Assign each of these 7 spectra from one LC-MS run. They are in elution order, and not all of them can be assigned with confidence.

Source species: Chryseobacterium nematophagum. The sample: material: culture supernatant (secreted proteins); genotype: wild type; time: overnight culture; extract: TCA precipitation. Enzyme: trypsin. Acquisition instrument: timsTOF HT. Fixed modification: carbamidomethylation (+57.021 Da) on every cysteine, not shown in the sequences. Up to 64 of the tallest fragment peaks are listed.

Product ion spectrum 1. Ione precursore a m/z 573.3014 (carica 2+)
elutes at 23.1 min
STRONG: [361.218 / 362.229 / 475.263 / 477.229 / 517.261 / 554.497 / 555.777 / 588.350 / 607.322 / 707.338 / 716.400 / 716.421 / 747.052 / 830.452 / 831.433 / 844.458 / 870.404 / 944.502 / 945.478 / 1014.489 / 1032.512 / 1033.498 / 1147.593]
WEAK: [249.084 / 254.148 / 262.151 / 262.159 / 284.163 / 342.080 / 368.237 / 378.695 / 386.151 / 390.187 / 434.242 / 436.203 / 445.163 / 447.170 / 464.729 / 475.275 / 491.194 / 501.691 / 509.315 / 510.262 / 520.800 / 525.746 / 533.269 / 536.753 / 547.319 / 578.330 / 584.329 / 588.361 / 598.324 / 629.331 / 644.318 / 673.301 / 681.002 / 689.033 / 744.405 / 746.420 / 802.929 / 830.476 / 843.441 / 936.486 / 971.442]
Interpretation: ISNN[Deamidated]QINVSR, tentative; else ISN[Deamidated]NQINVSR, tentative
Protein match: T9SS C-terminal target domain-containing protein (D1632_17435, A0A3M7L7U5)
Peak assignments (best match): y(2) at 262.15 | y(3) at 361.22 | y(8)-NH3 2+ at 464.73 | y(4) at 475.26 | y(5) at 588.35 | y(6) at 716.40 | y(7) at 831.43 | y(8) at 945.48 | y(9)-H2O at 1014.49 | y(9) at 1032.51

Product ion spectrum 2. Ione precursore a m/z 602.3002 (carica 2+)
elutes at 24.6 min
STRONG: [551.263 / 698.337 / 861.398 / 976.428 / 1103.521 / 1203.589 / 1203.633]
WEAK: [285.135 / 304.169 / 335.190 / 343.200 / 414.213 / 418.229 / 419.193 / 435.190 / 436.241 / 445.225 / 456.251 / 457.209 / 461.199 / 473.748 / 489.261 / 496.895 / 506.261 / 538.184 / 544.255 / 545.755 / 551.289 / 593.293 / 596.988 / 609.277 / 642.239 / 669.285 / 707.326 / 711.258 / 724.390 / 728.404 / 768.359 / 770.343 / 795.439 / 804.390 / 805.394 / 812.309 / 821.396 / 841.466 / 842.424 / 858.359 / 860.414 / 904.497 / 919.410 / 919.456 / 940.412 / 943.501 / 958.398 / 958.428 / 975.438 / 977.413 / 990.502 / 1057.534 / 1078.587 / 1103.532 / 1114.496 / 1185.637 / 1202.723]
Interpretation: VKDYFN[Deamidated]TSTK, firm
Matched intensity: 51%; Protein match: 1-phosphatidylinositol phosphodiesterase (D1632_04085, A0A3M7LGE2)
Peak assignments: y(3) at 335.19 | b(3) at 343.20 | y(4)-H2O at 418.23 | y(4) at 436.24 | b(4) at 506.26 | y(9)-NH3 2+ at 544.26 | y(5) at 551.26 | precursor-H2O 2+ at 593.29 | y(6) at 698.34 | b(6) at 768.36 | y(7) at 861.40 | y(8)-H2O at 958.43 | y(8) at 976.43 | precursor at 1203.59

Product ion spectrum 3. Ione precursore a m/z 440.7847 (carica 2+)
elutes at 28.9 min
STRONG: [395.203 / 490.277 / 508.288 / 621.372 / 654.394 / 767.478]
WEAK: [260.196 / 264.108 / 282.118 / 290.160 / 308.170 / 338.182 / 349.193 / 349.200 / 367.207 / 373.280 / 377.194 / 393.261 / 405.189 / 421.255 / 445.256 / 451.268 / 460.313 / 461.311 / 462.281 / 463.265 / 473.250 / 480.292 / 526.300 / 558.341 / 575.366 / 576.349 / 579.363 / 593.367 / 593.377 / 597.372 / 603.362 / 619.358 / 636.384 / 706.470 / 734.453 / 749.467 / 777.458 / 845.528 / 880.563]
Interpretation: LLGHSLIK, firm
Matched intensity: 88%; Cleavage: one end was not made by the enzyme
Peak assignments: y(2) at 260.20 | internal-GHS-H2O at 264.11 | internal-GHS at 282.12 | internal-LGH at 308.17 | internal-HSL at 338.18 | y(3) at 373.28 | a(4) at 393.26 | internal-LGHS at 395.20 | b(4) at 421.26 | internal-HSLI at 451.27 | y(4) at 460.31 | a(5) at 480.29 | b(5)-H2O at 490.28 | b(5) at 508.29 | y(5)-H2O at 579.36 | a(6) at 593.38 | y(5) at 597.37 | b(6)-H2O at 603.36 | b(6) at 621.37 | y(6)-H2O at 636.38 | y(6) at 654.39 | b(7) at 734.45 | y(7)-H2O at 749.47 | y(7) at 767.48 | precursor at 880.56

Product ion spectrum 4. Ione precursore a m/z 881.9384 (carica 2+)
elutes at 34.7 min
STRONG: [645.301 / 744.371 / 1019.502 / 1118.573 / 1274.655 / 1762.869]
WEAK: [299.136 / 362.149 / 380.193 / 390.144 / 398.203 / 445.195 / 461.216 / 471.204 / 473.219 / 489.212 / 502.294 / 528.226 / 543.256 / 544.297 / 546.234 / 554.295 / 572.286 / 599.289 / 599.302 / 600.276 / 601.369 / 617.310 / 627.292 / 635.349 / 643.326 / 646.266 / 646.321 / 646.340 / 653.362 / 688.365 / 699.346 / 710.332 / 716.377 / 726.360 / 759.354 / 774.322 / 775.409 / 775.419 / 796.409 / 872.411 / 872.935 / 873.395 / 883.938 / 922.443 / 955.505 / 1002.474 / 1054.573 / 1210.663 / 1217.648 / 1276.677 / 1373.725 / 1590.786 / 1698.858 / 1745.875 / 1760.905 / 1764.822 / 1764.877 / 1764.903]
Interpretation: TAGCVGVVPM[Oxidation]QCLQVK, firm
Matched intensity: 79%; Cleavage: one end was not made by the enzyme
Peak assignments: a(4) at 362.15 | b(4) at 390.14 | a(5) at 461.22 | b(5)-H2O at 471.20 | b(5) at 489.21 | b(6)-H2O at 528.23 | b(6) at 546.23 | a(7) at 617.31 | b(7)-H2O at 627.29 | b(7) at 645.30 | internal-PM[Oxidation]QCL at 646.27 | a(8) at 716.38 | b(8)-H2O at 726.36 | b(8) at 744.37 | internal-PM[Oxidation]QCLQ at 774.32 | y(6) at 775.41 | precursor-H2O 2+ at 872.94 | y(7) at 922.44 | y(8)-CH4SO at 955.51 | y(8)-NH3 at 1002.47 | y(8) at 1019.50 | y(9)-CH4SO at 1054.57 | y(9) at 1118.57 | y(11)-CH4SO at 1210.66 | y(10) at 1217.65 | y(11) at 1274.66 | y(12) at 1373.73 | y(14) at 1590.79 | precursor at 1762.87

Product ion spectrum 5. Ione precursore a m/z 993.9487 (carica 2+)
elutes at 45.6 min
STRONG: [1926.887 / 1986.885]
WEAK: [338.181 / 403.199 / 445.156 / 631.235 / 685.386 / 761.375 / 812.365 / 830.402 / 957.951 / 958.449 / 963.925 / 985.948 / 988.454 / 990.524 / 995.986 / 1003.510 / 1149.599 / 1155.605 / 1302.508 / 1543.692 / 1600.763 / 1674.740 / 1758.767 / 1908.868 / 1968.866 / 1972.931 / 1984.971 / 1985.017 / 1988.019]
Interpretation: LDSELKNMQ[Deamidated]DMVEDYR, speculative; else LDSELKN[Deamidated]MQDMVEDYR, speculative
Peak assignments (best match): y(2) at 338.18 | y(6) at 812.37 | y(14) at 1758.77 | precursor at 1986.89

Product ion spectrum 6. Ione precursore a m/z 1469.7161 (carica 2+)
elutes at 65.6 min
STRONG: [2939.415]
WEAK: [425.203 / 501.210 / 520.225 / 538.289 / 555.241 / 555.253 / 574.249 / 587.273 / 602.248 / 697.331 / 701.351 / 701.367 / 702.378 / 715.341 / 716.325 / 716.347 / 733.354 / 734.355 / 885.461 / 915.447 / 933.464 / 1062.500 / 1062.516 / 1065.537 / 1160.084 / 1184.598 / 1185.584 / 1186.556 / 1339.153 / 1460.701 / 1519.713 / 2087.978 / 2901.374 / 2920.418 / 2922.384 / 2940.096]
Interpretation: EAGNFTISLEGTEGLFSNGQAIYLYDK selected as M+1, tentative; else EAGNFTISLEGTEGLFSN[Deamidated]GQAIYLYDK, speculative; else EAGNFTISLEGTEGLFSNGQ[Deamidated]AIYLYDK, speculative
Protein match: T9SS C-terminal target domain-containing protein (D1632_04965, A0A3M7LFJ5)
Peak assignments (best match): y(3) at 425.20 | b(5)-H2O at 501.21 | y(4) at 538.29 | b(6)-H2O at 602.25 | y(5) at 701.35 | b(7)-H2O at 715.34 | b(7)-NH3 at 716.33 | b(7)-H2O isotope at 716.35 | b(7) at 733.35 | b(7) isotope at 734.36 | y(7) at 885.46 | b(9)-H2O at 915.45 | b(9) at 933.46 | b(10) at 1062.52 | y(10) at 1184.60 | precursor-NH3 2+ at 1460.70 | b(15) at 1519.71

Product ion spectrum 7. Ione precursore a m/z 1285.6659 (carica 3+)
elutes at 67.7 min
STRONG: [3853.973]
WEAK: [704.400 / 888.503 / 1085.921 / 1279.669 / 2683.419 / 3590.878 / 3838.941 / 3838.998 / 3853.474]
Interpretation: TYSYSGLAQTVVDGKNTLVLDTEYAYIALSDKGVAK selected as M+1, tentative
Peak assignments: y(7) at 704.40 | y(9) at 888.50 | precursor-NH3 3+ at 1279.67 | y(25) at 2683.42 | precursor at 3853.97